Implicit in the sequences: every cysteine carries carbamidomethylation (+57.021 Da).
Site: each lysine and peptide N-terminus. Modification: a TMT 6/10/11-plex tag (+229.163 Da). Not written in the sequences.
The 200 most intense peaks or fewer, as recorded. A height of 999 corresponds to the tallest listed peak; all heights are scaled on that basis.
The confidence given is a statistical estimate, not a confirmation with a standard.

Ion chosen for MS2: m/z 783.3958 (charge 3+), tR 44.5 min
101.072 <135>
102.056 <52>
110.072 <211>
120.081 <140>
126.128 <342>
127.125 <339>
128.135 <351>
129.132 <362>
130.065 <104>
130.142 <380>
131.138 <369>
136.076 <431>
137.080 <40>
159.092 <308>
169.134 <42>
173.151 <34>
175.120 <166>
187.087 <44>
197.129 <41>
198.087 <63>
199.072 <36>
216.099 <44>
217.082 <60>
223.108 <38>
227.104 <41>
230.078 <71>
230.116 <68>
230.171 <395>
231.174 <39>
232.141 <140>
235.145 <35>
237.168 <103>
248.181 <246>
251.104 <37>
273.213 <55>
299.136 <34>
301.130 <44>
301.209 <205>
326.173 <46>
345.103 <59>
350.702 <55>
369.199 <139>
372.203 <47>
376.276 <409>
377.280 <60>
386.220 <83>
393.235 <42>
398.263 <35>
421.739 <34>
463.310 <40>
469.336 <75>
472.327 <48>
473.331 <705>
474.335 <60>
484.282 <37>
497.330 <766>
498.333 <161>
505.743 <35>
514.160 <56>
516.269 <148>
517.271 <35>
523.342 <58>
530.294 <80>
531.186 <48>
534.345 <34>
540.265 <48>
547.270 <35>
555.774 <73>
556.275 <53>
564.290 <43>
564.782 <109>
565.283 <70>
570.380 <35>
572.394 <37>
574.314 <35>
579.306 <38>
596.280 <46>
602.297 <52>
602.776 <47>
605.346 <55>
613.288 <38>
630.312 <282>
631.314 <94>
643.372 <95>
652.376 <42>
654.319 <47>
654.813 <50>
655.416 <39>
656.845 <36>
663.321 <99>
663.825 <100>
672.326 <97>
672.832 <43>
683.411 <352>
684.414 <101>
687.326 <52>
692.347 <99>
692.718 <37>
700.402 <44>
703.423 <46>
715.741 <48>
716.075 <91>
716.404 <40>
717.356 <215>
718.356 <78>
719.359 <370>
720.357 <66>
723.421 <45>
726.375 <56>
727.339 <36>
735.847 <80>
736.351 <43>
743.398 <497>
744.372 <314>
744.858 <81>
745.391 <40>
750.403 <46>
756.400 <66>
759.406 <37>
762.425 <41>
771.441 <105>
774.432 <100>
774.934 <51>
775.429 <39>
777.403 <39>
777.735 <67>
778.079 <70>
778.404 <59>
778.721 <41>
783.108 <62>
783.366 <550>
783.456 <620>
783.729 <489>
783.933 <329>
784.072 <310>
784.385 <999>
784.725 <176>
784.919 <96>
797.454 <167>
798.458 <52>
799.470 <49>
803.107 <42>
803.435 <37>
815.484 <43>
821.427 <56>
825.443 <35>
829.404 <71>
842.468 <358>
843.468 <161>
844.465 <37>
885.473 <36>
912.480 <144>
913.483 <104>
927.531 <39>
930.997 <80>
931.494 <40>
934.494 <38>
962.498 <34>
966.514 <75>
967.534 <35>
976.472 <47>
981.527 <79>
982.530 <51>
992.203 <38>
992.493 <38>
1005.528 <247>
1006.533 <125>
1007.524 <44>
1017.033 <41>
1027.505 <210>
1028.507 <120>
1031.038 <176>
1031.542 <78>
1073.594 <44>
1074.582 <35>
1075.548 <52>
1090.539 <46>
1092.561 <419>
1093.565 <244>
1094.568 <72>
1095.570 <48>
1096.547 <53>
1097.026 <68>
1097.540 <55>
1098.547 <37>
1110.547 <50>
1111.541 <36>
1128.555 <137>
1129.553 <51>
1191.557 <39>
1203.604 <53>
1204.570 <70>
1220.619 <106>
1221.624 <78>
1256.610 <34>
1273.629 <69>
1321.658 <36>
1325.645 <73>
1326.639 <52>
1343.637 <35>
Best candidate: APVWNDDTQSYVLNFHGR
Estimated confidence: confident
Mods: only the fixed ones
Chemical formula: C103[13C]4H155N28[15N]O31
Theoretical neutral mass: 2347.1548 Da
Share of listed intensity explained: 49%
Cleavages seen: 17 of 17
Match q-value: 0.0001
Source protein: Tubby-like protein (Tulp3, F1M656)
Protein positions: 426-443
Protein's organism: Rattus norvegicus
Observed mass: 2347.166 Da
Residues the ladder does not order: none
Labelled peaks:
y1+	175.120
y2+	232.141
y3+	369.199
y4+	516.269
y5+	630.312
y6+	743.398
y6++	372.203
y7+	842.468
y7++	421.739
y8+	1005.528
y9+	1092.561
y10+	1220.619
y11+	1321.658
b1+	301.209
b2+	398.263
b3+	497.330
b4+	683.411
b5+	797.454
b6+	912.480
b7+	1027.505
b8+	1128.555
b9+	1256.610
b10+	1343.637
y5-NH3+	613.288
y6-NH3+	726.375
y7-NH3+	825.443
y10-NH3+	1203.604
y10-NH3++	602.297
b8-H2O+	1110.547
b10-H2O+	1325.645
a1+	273.213
a3+	469.336
a4+	655.416
internal PV-CO	169.134
internal PV	197.129
internal QS-H2O	198.087
internal DT-H2O	199.072
internal QS	216.099
internal DT	217.082
internal SY-CO	223.108
internal ND	230.078
internal TQ	230.116
internal SY	251.104
internal WN	301.130
internal NDD	345.103
internal WNDD	531.186
imm(Q)	101.072
imm(H)	110.072
imm(F)	120.081
imm(Y)	136.076
imm(W)	159.092
tag ion	230.171
reporter ion	126.128
reporter ion	127.125
reporter ion	128.135
reporter ion	129.132
reporter ion	130.142
reporter ion	131.138
imm(Y) isotope	137.080
tag ion isotope	231.174
b3+ isotope	498.333
y4+ isotope	517.271
y5+ isotope	631.314
b4+ isotope	684.414
b5+ isotope	798.458
y7+ isotope	843.468
y7+ 2nd isotope	844.465
b6+ isotope	913.483
y8+ isotope	1006.533
b7+ isotope	1028.507
y9+ isotope	1093.565
y9+ 2nd isotope	1094.568
y9+ 3rd isotope	1095.570
b8-H2O+ isotope	1111.541
b8+ isotope	1129.553
y10+ isotope	1221.624
b10-H2O+ isotope	1326.639

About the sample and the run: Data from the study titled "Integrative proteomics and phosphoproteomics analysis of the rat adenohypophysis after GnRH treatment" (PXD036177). The sample material stems from Rattus norvegicus. Recorded for this sample: material: adenohypophysis; multiplexed conditions: negative control and GnRH (gonadorelin) treated. Enzyme: trypsin. The spectra come from Q Exactive HF, and fragmentation was by HCD.